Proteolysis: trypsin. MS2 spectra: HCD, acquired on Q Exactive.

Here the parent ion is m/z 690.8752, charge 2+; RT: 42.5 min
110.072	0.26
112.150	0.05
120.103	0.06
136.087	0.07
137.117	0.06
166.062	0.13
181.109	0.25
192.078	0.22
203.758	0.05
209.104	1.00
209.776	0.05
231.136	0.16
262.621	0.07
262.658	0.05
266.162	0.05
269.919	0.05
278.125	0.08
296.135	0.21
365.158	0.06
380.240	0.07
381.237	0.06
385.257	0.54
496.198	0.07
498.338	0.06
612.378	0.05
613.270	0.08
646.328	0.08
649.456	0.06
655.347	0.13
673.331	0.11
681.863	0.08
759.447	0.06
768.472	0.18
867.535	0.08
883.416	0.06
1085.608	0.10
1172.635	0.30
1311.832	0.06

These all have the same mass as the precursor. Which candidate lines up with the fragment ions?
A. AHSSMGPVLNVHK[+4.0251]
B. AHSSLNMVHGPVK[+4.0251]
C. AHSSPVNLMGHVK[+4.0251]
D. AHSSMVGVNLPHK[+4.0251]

D
Counting the matched b and y ions gives 6 for A, 5 for B, 5 for C and 12 for D.

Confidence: 0.99
Assigned peaks: 110.07 = immonium H | 181.11 = a2 | 209.10 = b2 | 278.13 = b3-H2O | 296.14 = b3 | 365.16 = b4-H2O | 385.26 = y3 | 496.20 = b5-H2O | 498.34 = y4 | 612.38 = y5 | 613.27 = b6 | 655.35 = y12 2+ | 681.86 = p-H2O 2+ | 768.47 = y7 | 867.54 = y8 | 883.42 = b9 | 1085.61 = y10 | 1172.64 = y11